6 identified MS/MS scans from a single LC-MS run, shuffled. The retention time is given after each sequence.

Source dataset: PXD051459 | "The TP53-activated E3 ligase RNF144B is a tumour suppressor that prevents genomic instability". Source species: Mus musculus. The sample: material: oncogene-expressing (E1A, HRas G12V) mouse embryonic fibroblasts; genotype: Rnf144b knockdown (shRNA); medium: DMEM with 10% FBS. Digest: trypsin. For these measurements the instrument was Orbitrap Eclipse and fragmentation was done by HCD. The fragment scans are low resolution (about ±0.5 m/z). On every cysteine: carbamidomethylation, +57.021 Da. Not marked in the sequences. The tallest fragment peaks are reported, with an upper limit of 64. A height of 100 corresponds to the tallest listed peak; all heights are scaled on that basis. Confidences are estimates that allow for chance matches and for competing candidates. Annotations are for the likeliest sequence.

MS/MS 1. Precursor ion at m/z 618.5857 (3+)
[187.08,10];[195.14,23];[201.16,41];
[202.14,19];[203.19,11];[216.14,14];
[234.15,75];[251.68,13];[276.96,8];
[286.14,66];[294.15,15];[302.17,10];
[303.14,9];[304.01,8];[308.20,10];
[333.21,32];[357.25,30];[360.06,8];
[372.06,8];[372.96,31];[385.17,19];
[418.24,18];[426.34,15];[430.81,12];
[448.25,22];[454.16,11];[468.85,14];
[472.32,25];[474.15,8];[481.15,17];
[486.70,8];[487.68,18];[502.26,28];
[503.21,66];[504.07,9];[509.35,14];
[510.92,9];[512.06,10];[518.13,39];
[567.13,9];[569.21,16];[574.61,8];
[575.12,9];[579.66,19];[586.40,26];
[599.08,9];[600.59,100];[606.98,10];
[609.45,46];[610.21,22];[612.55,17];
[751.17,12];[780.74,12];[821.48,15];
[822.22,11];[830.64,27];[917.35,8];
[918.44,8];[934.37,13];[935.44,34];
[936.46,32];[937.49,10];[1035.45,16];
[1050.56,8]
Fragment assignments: 234.15: y2 +SK; 751.17: y7; 780.74: y14 2+; 830.64: y15 2+ +V; 195.14: b2 +GH; 294.15: b3 +V; 502.26: b5 +AH; 251.68: b5 2+; 308.20: b6 2+ +L; 372.96: b7 2+ +E; 487.68: b9 2+ +DD; 216.14: y2-H2O
Candidate: GHVAHLEDDEGDDDDSK
Confidence in the match: 99%
Retention time: 12.7 min

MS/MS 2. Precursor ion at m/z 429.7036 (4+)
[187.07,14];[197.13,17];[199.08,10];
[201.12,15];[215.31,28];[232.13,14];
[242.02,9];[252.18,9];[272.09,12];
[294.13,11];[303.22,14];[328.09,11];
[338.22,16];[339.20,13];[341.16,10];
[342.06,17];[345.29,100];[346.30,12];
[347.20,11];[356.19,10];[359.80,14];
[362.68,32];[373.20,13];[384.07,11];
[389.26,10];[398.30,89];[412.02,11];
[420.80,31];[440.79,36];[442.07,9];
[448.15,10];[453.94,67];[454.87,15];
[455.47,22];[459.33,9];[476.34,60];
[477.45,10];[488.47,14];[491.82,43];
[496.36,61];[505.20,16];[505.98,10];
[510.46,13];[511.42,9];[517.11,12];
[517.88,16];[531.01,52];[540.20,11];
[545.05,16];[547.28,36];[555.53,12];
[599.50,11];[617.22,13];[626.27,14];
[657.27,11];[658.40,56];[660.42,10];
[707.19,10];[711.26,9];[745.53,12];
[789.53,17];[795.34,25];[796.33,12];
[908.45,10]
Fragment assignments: 345.29: y3 +GIR; 476.34: y4 +M; 547.28: y5 +A; 252.18: b2 +NH; 362.68: b6 2+; 795.34: b7 +A; 398.30: b7 2+; 908.45: b8 +I; 505.20: b9 2+ +T; 496.36: b9-H2O 2+ or y9 2+; 707.19: y6 or b6-NH3; 477.45: y4 13C; 796.33: b7 13C
Candidate: NHMHFGAITCAMGIR
Confidence in the match: 99%
Retention time: 48.5 min

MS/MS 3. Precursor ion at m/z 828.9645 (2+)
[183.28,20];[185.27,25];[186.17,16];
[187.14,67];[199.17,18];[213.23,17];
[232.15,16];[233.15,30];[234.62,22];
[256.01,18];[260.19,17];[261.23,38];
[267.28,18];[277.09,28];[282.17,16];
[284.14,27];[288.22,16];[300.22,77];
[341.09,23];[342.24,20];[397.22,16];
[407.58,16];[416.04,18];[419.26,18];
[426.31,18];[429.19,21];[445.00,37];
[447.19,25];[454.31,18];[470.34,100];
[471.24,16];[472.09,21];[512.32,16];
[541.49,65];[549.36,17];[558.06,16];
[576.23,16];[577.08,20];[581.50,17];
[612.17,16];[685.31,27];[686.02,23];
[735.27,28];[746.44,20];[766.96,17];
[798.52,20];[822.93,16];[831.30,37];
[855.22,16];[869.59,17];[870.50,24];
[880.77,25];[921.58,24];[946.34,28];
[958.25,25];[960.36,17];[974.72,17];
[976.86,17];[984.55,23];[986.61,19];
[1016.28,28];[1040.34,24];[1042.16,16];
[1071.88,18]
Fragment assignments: 260.19: y2 +LK; 470.34: y4 +PI; 685.31: y6 +SQ; 798.52: y7 +I; 869.59: y8 +A; 984.55: y9 +D; 541.49: y10 2+ +P; 187.14: b2 +SV; 300.22: b3 +I; 447.19: b4 +F; 576.23: b5 +E; 282.17: b3-H2O; 429.19: b4-H2O; 419.26: a4; 471.24: y4 13C
Candidate: SVIFEPDAISQPILK
Confidence in the match: 99%
Retention time: 86.3 min

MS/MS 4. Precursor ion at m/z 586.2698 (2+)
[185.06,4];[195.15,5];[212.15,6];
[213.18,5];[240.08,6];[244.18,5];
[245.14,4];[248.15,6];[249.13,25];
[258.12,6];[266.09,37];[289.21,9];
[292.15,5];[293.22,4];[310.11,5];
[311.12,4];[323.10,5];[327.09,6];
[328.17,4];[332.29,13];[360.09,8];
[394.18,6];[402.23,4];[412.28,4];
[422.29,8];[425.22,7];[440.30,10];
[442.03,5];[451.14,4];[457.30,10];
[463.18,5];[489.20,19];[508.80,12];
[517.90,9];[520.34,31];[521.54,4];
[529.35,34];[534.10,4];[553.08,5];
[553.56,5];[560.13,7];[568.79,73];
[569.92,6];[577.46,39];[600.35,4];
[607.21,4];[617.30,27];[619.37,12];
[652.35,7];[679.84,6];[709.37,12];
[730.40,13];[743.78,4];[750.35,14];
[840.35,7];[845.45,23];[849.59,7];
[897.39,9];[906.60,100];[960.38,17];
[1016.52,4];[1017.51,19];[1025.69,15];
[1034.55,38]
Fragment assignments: 289.21: y2 +NR; 360.09: y3 +A; 489.20: y4 +E; 617.30: y5 +Q; 730.40: y6 +L; 845.45: y7 +D; 960.38: y8 +D; 529.35: y9 2+ +P; 212.15: b2 +NP; 327.09: b3 +D; 442.03: b4 +D; 600.35: y5-NH3; 520.34: y9-H2O 2+; 195.15: b2-NH3; 310.11: b3-NH3; 425.22: b4-NH3; 577.46: prec-H2O 2+
Candidate: NPDDLQEANR
Confidence in the match: 99%
Retention time: 18.3 min

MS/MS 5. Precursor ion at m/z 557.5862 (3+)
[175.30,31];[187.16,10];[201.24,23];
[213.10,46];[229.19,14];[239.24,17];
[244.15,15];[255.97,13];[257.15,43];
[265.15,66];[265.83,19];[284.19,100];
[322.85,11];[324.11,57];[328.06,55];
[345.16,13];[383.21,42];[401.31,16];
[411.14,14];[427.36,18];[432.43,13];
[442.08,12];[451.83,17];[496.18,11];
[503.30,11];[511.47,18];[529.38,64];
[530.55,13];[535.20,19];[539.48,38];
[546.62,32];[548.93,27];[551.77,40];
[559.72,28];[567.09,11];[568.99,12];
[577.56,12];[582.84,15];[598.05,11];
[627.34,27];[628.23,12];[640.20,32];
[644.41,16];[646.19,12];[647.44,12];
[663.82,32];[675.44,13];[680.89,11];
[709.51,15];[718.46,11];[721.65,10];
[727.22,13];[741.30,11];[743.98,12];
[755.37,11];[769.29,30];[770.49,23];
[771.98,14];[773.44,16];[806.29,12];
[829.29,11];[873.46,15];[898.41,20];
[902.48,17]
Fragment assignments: 432.43: y3 +ERK; 529.38: y4 +P; 265.15: y4 2+; 644.41: y5 +D; 322.85: y5 2+; 773.44: y6 +E; 902.48: y7 +E; 451.83: y7 2+; 640.20: b5; 769.29: b6 +E; 898.41: b7 +E; 627.34: y5-NH3; 511.47: b4 or y4-H2O; 551.77: prec-H2O 3+; 530.55: y4 13C; 628.23: y5-NH3 13C
Candidate: (pyro)-QRGWEEEEDPERK
Confidence in the match: 99%
Retention time: 28.3 min

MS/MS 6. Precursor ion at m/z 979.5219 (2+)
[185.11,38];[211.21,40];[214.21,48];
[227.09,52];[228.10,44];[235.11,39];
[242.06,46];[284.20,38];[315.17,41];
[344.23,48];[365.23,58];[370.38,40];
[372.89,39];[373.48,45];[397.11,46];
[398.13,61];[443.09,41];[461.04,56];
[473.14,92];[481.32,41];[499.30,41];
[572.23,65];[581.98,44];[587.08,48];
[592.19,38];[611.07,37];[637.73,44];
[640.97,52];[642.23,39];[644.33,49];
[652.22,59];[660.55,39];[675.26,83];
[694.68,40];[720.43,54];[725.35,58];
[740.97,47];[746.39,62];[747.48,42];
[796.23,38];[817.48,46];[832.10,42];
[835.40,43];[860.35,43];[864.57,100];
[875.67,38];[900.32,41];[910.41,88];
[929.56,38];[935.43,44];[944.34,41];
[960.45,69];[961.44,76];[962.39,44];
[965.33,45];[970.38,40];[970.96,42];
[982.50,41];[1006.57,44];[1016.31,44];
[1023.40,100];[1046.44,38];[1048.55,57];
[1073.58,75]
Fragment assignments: 652.22: y5; 910.41: y7 +EE; 1023.40: y8 +I; 864.57: y14 2+; 344.23: b3 +DDL; 473.14: b4 +E; 572.23: b5 +V; 935.43: b8 +IHL; 1048.55: b9 +I; 970.38: prec-H2O 2+
Candidate: DDLEVIHLIEEHQLVR
Confidence in the match: 99%
Retention time: 87.2 min